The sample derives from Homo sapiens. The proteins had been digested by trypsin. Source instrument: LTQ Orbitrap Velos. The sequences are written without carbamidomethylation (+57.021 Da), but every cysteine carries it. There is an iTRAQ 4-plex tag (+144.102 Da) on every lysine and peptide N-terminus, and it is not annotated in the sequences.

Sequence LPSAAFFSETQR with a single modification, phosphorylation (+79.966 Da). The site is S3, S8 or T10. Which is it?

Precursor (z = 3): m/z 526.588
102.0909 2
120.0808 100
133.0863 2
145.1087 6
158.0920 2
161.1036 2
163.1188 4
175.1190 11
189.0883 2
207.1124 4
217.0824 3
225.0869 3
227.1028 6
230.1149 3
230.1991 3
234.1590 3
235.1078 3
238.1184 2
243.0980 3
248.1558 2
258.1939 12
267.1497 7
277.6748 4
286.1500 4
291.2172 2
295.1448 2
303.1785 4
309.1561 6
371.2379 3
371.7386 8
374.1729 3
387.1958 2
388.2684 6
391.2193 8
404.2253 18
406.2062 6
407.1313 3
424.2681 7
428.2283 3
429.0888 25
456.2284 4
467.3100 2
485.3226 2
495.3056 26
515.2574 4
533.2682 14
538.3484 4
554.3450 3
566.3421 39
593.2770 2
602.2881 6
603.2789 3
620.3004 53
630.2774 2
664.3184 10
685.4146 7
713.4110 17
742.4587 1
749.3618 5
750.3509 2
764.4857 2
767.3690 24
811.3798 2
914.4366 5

Ion(s) y5 at 620.3004, b5 at 664.3184 and y6 at 767.3690: match for S3, no match for S8. What is seen for y3 at 404.2253, y5 at 620.3004 and y6 at 767.3690 fits S3 and does not fit T10. Site: S3. Peptide: LPS(ph)AAFFSETQR.

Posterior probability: 0.99
Peak assignments: 120.0808 [immonium F], 145.1087 [intact tag], 158.0920 [y1-NH3], 175.1190 [y1], 189.0883 [internal SE-CO], 207.1124 [internal FS-CO], 217.0824 [internal SE], 230.1149 [internal TQ], 230.1991 [a1], 235.1078 [internal FS], 258.1939 [b1], 267.1497 [internal FF-CO], 286.1500 [y2-NH3], 295.1448 [internal FF], 303.1785 [y2], 387.1958 [y3-NH3], 404.2253 [y3], 407.1313 [internal PS(ph)AA], 424.2681 [b3-H3PO4], 495.3056 [b4-H3PO4], 515.2574 [y4-H2O], 533.2682 [y4], 566.3421 [b5-H3PO4], 593.2770 [b4], 602.2881 [y5-H2O], 603.2789 [y5-NH3], 620.3004 [y5], 664.3184 [b5], 713.4110 [b6-H3PO4], 749.3618 [y6-H2O], 767.3690 [y6], 811.3798 [b6], 914.4366 [y7]